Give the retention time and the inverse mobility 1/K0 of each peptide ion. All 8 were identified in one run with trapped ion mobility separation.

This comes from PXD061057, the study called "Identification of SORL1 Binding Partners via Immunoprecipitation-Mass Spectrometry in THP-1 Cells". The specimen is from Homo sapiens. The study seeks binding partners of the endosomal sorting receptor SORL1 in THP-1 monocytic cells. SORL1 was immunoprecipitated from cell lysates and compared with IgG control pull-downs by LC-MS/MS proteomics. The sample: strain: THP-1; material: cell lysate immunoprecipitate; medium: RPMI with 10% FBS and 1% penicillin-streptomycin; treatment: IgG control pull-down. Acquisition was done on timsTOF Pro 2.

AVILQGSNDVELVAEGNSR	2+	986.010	36.3	1.138
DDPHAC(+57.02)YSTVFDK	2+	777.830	35.8	1.026
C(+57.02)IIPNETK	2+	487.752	12.8	0.821
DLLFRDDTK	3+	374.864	17.4	0.718
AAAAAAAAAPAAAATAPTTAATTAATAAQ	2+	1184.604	23.8	1.352
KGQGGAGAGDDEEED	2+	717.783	0.1	0.929
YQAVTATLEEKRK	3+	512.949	10.8	0.786
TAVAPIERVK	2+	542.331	11.1	0.889